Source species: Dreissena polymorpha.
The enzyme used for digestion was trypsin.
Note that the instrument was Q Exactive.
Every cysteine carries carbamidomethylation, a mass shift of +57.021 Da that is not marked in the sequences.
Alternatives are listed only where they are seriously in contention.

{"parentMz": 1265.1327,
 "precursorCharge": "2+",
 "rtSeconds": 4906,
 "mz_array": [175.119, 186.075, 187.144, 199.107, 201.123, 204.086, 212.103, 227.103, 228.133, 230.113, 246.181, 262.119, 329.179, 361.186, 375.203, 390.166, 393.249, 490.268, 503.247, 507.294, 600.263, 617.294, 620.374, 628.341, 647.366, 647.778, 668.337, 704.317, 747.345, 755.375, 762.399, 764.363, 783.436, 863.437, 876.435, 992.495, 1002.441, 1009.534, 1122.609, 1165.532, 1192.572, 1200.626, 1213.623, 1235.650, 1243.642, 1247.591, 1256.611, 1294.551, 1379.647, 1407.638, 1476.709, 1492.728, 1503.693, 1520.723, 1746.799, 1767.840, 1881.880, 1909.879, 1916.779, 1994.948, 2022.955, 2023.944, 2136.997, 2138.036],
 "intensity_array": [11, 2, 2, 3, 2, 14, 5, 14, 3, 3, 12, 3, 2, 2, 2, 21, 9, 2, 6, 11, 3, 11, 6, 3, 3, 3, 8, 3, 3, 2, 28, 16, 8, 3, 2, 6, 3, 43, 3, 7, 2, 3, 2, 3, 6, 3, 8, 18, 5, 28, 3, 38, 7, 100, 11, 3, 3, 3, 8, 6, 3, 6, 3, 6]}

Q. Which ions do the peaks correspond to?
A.
y_2 +VK	246.181
y_3 +F	393.249
y_4 +N	507.294
y_5 +L	620.374
y_6 +Y	783.436
y_8 +PE	1009.534
y_9 +I	1122.609
y_14	1767.840
b_5	647.366
b_6 +D	762.399
b_7 +N	876.435
b_10 +CEE	1294.551
b_10^2+	647.778
b_11 +L	1407.638
b_11^2+	704.317
b_12 +I	1520.723
b_14 +PE	1746.799
b_15 +Y	1909.879
b_16 +L	2022.955
b_17 +N	2136.997
y_4-17	490.268
y_8-17	992.495
b_12-17	1503.693
a_11	1379.647
a_12	1492.728
a_15	1881.880
p-17^2+	1256.611
int(PE-28)	199.107
int(PE)	227.103
int(LN)	228.133
int(NF)	262.119
int(NFV)	361.186
int(LNF)	375.203
int(PEY)	390.166
int(IPEY)	503.247
int(PEYLN)	617.294
b_16 13C	2023.944

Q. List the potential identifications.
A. RVFIMDNCEELIPEYLNFVK
Certainty: very high, 99%
Runners-up: none

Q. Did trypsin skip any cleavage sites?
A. The missed-cleavage count is 1, with no cut after R1.

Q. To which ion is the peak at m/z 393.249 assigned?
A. That's y_3 at m/z 393.249, in other words the last 3 residues (FVK), charge 1+.

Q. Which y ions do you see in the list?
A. y2, y3, y4, y5, y6, y8, y9 and y14.